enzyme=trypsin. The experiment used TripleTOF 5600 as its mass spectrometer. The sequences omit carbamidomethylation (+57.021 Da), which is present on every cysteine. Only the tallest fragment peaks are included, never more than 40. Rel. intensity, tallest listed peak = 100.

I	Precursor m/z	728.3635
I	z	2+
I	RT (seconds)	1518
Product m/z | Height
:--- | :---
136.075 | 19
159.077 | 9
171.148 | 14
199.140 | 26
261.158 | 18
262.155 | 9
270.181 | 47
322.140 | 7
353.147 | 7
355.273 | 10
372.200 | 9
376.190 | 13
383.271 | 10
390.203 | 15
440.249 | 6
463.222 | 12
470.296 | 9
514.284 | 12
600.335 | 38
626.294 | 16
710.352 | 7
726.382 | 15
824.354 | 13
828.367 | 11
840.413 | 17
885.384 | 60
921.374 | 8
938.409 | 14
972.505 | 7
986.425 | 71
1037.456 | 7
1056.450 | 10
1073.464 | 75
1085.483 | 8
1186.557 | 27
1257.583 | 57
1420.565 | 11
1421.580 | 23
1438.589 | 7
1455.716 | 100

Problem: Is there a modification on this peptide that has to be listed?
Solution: Yes. Reportable: oxidation on W8.

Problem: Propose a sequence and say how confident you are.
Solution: VVALSTGW[Oxidation]YSGGSR
Probability: 90%

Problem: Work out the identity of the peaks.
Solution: 1455.716 [precursor], 1073.464 [y10], 986.425 [y9], 885.384 [y8], 1257.583 [y12], 270.181 [b3], 1186.557 [y11], 136.075 [immonium Y], 626.294 [y6], 171.148 [a2], 376.190 [y4], 463.222 [y5], 828.367 [y7], 355.273 [a4], 1056.450 [y10-NH3], 383.271 [b4], 470.296 [b5], 262.155 [y2], 159.077 [int(TG)]

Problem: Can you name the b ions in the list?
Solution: b3, b4 and b5.

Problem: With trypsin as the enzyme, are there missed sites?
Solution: Count: 0.

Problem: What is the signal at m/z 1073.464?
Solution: m/z 1073.464 corresponds to y10, i.e. the last 10 residues (STGWYSGGSR), charge 1+.